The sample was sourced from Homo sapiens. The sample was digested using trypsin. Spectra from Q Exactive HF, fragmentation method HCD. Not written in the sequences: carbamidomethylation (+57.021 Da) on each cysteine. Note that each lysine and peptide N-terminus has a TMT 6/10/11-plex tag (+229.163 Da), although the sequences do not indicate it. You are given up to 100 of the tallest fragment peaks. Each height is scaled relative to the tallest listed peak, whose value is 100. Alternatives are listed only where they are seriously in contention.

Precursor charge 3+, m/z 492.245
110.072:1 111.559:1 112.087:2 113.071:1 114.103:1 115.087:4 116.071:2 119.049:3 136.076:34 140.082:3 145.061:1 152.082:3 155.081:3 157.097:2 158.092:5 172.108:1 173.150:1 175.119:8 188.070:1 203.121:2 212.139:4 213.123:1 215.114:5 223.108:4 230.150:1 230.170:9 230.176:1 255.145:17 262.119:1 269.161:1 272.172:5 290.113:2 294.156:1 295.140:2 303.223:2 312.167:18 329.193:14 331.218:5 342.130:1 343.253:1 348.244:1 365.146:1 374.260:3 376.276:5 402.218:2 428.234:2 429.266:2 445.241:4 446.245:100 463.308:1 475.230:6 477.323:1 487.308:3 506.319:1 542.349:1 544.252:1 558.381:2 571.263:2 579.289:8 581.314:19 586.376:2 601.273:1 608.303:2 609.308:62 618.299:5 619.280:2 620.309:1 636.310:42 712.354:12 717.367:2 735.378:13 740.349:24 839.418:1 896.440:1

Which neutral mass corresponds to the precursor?
The calculation (m/z − 1.00728) × 3 returns 1473.713 Da.

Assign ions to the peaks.
y1 +R (175.119); y2 +P (272.172); y3 +G (329.193); y5 +SY (579.289); y6 +G (636.310); y7 +V (735.378); b1 +T (331.218); b2 +D (446.245); b3 +Y (609.308); b4 +M (740.349); b5 +V (839.418); b6 +G (896.440); y1-NH3 (158.092); y2-NH3 (255.145); y3-NH3 (312.167); y4-NH3 (475.230); y6-H2O (618.299); y6-NH3 (619.280); y7-H2O (717.367); b2-H2O (428.234); a1 (303.223); a3 (581.314); a4 (712.354); int. GS (145.061); int. GP (155.081); int. VG (157.097); int. GSYG (365.146); imm. R-NH3 (112.087); imm. Y (136.076); whole tag (230.170)

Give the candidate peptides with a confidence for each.
TDYMVGSYGPR (99%)

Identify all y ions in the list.
y1, y2, y3, y5, y6 and y7.

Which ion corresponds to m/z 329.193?
m/z 329.193 is y3: the last 3 residues (GPR), charge 1+.

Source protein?
Rho GDP-dissociation inhibitor 1 (ARHGDIA, P52565), residues 142 to 152.